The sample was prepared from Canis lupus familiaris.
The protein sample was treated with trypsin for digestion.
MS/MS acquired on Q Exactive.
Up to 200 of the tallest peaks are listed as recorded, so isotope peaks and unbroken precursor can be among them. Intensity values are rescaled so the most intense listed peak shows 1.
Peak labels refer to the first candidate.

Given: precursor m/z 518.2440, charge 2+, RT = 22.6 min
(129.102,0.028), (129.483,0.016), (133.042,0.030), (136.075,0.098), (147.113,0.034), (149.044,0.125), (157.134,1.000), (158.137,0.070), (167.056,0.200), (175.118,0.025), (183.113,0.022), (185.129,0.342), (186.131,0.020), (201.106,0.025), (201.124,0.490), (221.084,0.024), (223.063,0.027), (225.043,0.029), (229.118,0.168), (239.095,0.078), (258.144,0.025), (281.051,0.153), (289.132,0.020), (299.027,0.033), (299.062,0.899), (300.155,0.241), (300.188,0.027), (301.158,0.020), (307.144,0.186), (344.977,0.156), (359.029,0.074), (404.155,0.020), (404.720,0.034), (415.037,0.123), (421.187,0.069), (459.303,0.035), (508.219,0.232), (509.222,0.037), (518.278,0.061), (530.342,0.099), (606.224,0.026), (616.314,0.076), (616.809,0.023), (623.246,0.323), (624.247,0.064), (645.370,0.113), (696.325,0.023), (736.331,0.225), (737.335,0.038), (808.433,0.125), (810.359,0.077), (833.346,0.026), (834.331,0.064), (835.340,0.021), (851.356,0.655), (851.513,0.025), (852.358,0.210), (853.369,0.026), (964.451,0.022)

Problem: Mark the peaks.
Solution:
147.113  y1
307.144  y2
421.187  y3
508.219  y4
623.246  y5
736.331  y6
851.356  y7
185.129  b2
300.155  b3
129.102  y1-H2O
289.132  y2-H2O
606.224  y5-NH3
833.346  y7-H2O
834.331  y7-NH3
157.134  a2
201.124  internal-LD-CO
229.118  internal-LD
133.042  imm. C(cam)
158.137  a2 isotope
186.131  b2 isotope
301.158  b3 isotope
509.222  y4 isotope
624.247  y5 isotope
737.335  y6 isotope
835.340  y7-NH3 isotope
852.358  y7 isotope
853.369  y7 2nd isotope

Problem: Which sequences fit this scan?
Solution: ALDLDSNC(cam)K
Certainty: high, 99%

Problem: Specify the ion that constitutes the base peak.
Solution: Ion: a2. m/z: 157.134. Corresponds to the first 2 residues (AL), charge 1+, minus CO.